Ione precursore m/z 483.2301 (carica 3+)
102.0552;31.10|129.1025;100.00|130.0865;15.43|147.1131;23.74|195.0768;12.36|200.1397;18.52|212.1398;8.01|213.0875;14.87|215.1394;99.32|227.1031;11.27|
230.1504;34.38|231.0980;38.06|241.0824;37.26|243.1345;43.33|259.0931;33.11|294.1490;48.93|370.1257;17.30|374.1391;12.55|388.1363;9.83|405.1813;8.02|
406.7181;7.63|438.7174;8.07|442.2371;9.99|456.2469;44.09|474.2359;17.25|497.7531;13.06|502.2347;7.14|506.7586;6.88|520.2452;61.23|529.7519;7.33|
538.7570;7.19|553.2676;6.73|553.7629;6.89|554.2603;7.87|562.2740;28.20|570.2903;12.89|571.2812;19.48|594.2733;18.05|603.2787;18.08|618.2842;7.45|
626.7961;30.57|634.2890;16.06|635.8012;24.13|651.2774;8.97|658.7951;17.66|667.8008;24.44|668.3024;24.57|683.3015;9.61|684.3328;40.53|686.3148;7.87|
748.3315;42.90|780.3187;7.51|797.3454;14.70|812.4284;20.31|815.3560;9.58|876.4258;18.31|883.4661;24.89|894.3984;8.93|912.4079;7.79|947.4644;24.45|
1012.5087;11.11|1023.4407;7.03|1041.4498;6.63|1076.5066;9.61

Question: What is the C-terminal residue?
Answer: Lysine [K].

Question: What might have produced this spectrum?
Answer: IEEEAKNNPEM(ox)K
Estimated confidence: 99%

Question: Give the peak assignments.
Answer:
y1	147.1131
y2	294.1490
y4	520.2452
y5	634.2890
y6	748.3315
y7	876.4258
y7(2+)	438.7174
y8	947.4644
y8(2+)	474.2359
y9	1076.5066
y9(2+)	538.7570
y10(2+)	603.2787
y11(2+)	667.8008
b2	243.1345
y1-H2O	129.1025
y1-NH3	130.0865
y2-CH4SO	230.1504
y3-H2O	405.1813
y4-CH4SO	456.2469
y4-H2O	502.2347
y5-CH4SO	570.2903
y6-CH4SO	684.3328
y7-CH4SO	812.4284
y7-CH4SO(2+)	406.7181
y8-CH4SO	883.4661
y8-CH4SO(2+)	442.2371
y9-CH4SO	1012.5087
y9-CH4SO(2+)	506.7586
y9-H2O(2+)	529.7519
y10-CH4SO(2+)	571.2812
y10-H2O(2+)	594.2733
y11-CH4SO(2+)	635.8012
y11-H2O(2+)	658.7951
a2	215.1394
int(AK)	200.1397
int(PE)	227.1031
int(EE-CO)	231.0980
int(EE-H2O)	241.0824
int(EE)	259.0931
int(EEE-H2O)	370.1257
int(PEM(ox))	374.1391
int(EEE)	388.1363
imm(E)	102.0552
y11(2+)+i	668.3024

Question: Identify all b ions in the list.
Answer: b2.

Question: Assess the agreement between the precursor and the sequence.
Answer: The error is +1.7 ppm relative to the theoretical m/z of 483.2293.